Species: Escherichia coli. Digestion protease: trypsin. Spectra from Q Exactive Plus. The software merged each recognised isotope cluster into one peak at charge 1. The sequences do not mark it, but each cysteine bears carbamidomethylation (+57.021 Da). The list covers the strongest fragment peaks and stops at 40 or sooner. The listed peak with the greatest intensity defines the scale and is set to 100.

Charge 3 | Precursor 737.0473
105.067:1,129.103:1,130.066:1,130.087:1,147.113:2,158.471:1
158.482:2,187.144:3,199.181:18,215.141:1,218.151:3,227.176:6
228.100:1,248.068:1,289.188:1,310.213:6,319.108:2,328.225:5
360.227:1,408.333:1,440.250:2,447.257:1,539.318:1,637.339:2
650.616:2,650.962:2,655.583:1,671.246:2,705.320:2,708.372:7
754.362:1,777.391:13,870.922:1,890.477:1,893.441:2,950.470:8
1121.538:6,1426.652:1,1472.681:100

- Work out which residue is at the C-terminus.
  K, that is, lysine.

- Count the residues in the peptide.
  A total of 23 residues.

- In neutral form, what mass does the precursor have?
  The value is 2208.120 Da, the product of (m/z − 1.00728) and 3.

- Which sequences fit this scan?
  #1 IITIGSVVGTM(+15.99)GNGGQANYAAAK [near certain, 99%]

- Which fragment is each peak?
  147.11 = y1; 218.15 = y2; 289.19 = y3; 360.23 = y4; 637.34 = y6; 708.37 = y7; 893.44 = y9; 950.47 = y10; 1121.54 = y12; 1426.65 = y15; 227.18 = b2; 328.23 = b3; 129.10 = y1-H2O; 130.09 = y1-NH3; 705.32 = y15-NH3^2+; 754.36 = y16-H2O^2+; 310.21 = b3-H2O; 199.18 = a2; 319.11 = int(M(+15.99)GN)

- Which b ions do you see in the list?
  b2 and b3.

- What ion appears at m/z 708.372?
  m/z 708.372 is due to y7, that is, the last 7 residues (ANYAAAK), charge 1+.